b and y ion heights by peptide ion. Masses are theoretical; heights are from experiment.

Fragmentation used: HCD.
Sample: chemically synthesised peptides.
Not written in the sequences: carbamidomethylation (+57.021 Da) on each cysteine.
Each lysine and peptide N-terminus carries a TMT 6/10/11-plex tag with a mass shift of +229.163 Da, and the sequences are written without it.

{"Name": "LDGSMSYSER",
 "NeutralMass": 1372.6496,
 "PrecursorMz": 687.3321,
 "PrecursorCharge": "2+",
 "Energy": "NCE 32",
 "x": [175.1190, 304.1616, 343.2543, 391.1936, 458.2812, 515.3027, 554.2569, 602.3347, 641.2889, 733.3752, 772.3294, 820.4072, 859.3615, 916.3829, 983.4705, 1031.4098, 1070.5026, 1199.5452],
 "ab": [0.960, 0.040, 0.330, 0.050, 0.700, 0.070, 0.050, 0.180, 0.070, 0.280, 0.060, 0.380, 0.050, 1.000, 0.270, 0.510, 0.210, 0.440],
 "annotation": ["y1", "y2", "b1", "y3", "b2", "b3", "y4", "b4", "y5", "b5", "y6", "b6", "y7", "y8", "b7", "y9", "b8", "b9"]}

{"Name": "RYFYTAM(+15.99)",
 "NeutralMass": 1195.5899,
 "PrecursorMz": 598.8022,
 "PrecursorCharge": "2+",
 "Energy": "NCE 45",
 "x": [166.0532, 237.0903, 386.2713, 430.2368, 480.7607, 516.2792, 549.3347, 696.4031, 859.4664, 960.5141],
 "ab": [1.000, 0.260, 0.530, 0.310, 0.360, 0.080, 0.210, 0.270, 0.170, 0.080],
 "annotation": ["y1", "y2", "b1", "b4++", "b5++", "b6++", "b2", "b3", "b4", "b5"]}

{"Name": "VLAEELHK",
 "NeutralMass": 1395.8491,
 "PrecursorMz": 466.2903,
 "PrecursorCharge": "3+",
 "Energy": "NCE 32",
 "x": [257.1710, 313.7130, 329.2386, 376.2757, 378.2343, 442.3227, 442.7556, 478.2741, 511.2976, 513.3347, 534.8162, 626.4187, 642.4024, 755.4613, 771.4450, 884.5291],
 "ab": [1.000, 0.230, 0.100, 0.750, 0.050, 0.140, 0.020, 0.030, 0.060, 0.760, 0.050, 0.090, 0.420, 0.040, 0.730, 0.260],
 "annotation": ["y2++", "y3++", "b1", "y1", "y4++", "b2", "y5++", "y6++", "b7++", "y2", "y7++", "y3", "b4", "y4", "b5", "b6"]}

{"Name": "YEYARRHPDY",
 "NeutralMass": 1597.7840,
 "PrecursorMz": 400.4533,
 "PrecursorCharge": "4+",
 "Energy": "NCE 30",
 "x": [182.0812, 297.1081, 356.8644, 394.1609, 402.5508, 434.9017, 456.7425, 457.7332, 473.2440, 522.2761, 534.7930, 539.2649, 603.7861],
 "ab": [0.150, 0.030, 0.040, 0.060, 0.130, 0.040, 0.010, 0.160, 1.000, 0.130, 0.160, 0.150, 0.020],
 "annotation": ["y1", "y2", "b6+++", "y3", "b7+++", "b8+++", "b5++", "y7++", "b9+++", "b2", "b6++", "y8++", "y9++"]}

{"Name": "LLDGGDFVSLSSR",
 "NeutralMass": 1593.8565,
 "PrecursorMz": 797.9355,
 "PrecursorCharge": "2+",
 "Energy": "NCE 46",
 "x": [175.1190, 262.1510, 343.2543, 349.1830, 456.3383, 462.2671, 549.2991, 571.3653, 628.3867, 648.3675, 685.4082, 795.4359, 800.4351, 910.4629, 947.5035, 967.4843, 1024.5059, 1046.5720, 1133.6040, 1139.5327, 1252.6168],
 "ab": [0.540, 0.130, 0.600, 0.080, 0.190, 0.090, 0.100, 0.470, 0.060, 0.050, 0.100, 0.390, 1.000, 0.020, 0.210, 0.010, 0.260, 0.030, 0.020, 0.040, 0.030],
 "annotation": ["y1", "y2", "b1", "y3", "b2", "y4", "y5", "b3", "b4", "y6", "b5", "y7", "b6", "y8", "b7", "y9", "y10", "b8", "b9", "y11", "y12"]}

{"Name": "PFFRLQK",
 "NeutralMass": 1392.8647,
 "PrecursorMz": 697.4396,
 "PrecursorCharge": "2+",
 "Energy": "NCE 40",
 "x": [376.2757, 387.2634, 389.2341, 474.2914, 504.3343, 617.4184, 621.3598, 773.5195, 777.4609, 890.5450, 920.5879, 1018.6036, 1067.6564],
 "ab": [1.000, 0.050, 0.060, 0.250, 0.270, 0.370, 0.180, 0.050, 0.230, 0.100, 0.100, 0.250, 0.090],
 "annotation": ["y1", "y4++", "b4++", "b2", "y2", "y3", "b3", "y4", "b4", "b5", "y5", "b6", "y6"]}

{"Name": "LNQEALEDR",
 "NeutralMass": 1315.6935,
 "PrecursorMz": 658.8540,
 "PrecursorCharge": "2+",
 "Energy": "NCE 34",
 "x": [175.1190, 290.1459, 343.2543, 419.1885, 457.2972, 532.2725, 585.3558, 603.3097, 714.3984, 732.3522, 785.4355, 860.4108, 898.5195, 974.4537, 1027.5621, 1142.5891],
 "ab": [1.000, 0.670, 0.280, 0.030, 0.130, 0.040, 0.150, 0.220, 0.330, 0.060, 0.350, 0.050, 0.160, 0.160, 0.170, 0.190],
 "annotation": ["y1", "y2", "b1", "y3", "b2", "y4", "b3", "y5", "b4", "y6", "b5", "y7", "b6", "y8", "b7", "b8"]}

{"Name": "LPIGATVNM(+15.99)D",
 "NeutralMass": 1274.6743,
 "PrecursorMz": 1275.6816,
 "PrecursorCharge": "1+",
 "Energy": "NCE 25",
 "x": [343.2543, 395.1231, 440.3070, 494.1915, 553.3911, 595.2392, 610.4125, 681.4497, 723.2978, 782.4974, 881.5658, 933.4346, 995.6087, 1142.6440],
 "ab": [0.360, 0.060, 0.030, 0.020, 0.350, 0.030, 0.100, 0.250, 0.050, 0.250, 0.460, 1.000, 0.200, 0.130],
 "annotation": ["b1", "y3", "b2", "y4", "b3", "y5", "b4", "b5", "y7", "b6", "b7", "y9", "b8", "b9"]}